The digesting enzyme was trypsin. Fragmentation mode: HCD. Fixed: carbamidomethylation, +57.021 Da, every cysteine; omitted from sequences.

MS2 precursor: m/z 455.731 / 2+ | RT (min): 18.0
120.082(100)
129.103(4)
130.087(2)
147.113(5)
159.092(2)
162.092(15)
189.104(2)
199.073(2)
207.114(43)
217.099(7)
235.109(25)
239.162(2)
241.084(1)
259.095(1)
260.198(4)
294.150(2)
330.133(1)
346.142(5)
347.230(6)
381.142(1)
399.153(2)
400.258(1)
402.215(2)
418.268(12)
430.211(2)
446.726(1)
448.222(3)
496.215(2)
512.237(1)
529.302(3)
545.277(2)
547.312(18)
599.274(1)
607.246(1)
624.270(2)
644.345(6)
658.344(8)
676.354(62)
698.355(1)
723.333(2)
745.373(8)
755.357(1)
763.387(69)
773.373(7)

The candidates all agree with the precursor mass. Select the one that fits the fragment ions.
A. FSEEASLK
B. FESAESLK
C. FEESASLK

A, namely FSEEASLK. b and y ion matches: 8 for A, 5 for B and 5 for C.

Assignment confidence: almost certain
Peaks accounted for: {"immonium F": 120.08, "y(1)-H2O+": 129.10, "y(1)-NH3+": 130.09, "y(1)+": 147.11, "a(2)+": 207.11, "b(2)-H2O+": 217.10, "b(2)+": 235.11, "int. EE-H2O": 241.08, "int. EE": 259.10, "y(2)+": 260.20, "int. EEA": 330.13, "b(3)-H2O+": 346.14, "y(3)+": 347.23, "y(4)-H2O+": 400.26, "y(4)+": 418.27, "prec-H2O++": 446.73, "y(5)-H2O+": 529.30, "y(5)+": 547.31, "y(6)-H2O+": 658.34, "y(6)+": 676.35, "y(7)-H2O+": 745.37, "y(7)+": 763.39}